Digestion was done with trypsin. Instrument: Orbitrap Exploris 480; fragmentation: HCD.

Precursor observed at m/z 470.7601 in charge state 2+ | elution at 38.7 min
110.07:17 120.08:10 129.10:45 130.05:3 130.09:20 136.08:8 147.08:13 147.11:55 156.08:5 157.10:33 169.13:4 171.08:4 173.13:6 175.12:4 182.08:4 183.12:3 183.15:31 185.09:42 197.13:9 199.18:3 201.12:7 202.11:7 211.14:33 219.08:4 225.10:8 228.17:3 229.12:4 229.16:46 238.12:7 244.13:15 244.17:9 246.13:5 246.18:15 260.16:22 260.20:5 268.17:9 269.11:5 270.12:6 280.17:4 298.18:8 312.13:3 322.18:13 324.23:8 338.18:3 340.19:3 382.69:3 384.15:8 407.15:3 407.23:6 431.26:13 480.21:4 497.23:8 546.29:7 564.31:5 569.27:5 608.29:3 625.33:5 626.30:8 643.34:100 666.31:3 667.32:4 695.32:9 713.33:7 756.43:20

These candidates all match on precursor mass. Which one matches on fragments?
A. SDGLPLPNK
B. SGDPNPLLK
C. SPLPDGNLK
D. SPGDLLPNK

Option C. Per candidate, the matched b and y ions number 1 for A, 2 for B, 9 for C and 3 for D.

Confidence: 99%
Interpreted peaks: y1-H2O (129.10), y1-NH3 (130.09), y1 (147.11), a2 (157.10), PL-CO internal (183.15), b2 (185.09), PL internal (211.14), y2 (260.20), b3-H2O (280.17), b3 (298.18), y6^2 (322.18), PDGN internal (384.15), y4 (431.26), PDGNL internal (497.23), y5 (546.29), y6-H2O (625.33), y6 (643.34), y7 (756.43)